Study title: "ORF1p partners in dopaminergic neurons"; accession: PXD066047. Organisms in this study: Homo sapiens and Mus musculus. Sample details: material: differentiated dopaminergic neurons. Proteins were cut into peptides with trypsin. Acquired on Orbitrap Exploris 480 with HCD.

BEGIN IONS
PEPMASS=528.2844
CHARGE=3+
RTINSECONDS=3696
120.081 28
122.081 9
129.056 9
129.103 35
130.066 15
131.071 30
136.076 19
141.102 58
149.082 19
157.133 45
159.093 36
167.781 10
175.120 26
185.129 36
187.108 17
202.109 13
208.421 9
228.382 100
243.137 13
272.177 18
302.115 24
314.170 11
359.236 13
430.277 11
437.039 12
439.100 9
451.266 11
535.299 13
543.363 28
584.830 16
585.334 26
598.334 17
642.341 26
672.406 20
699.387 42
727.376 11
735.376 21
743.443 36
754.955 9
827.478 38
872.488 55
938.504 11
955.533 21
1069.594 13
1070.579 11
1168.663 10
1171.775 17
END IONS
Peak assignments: y1 at 175.120, y3 at 451.266, y4 at 598.334, y5 at 699.387, y6 at 827.478, y7 at 955.533, y8 at 1069.594, y8++ at 535.299, y9 at 1168.663, y9++ at 584.830, y10++ at 642.341, y11++ at 735.376, y7-NH3 at 938.504, a2 at 272.177, imm F at 120.081, imm Y at 136.076, imm W at 159.093
Best hit: IWDVNQKTFYLR, probability 99%
PTMs: none; Precursor error: +0.6 ppm; Explained intensity: 34%; Bonds covered: 10 of 11; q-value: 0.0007; Protein match: Interleukin-1 receptor antagonist protein (IL1RN, P18510); Location: 40-51; Order not fixed by the main ion series: Y10-L11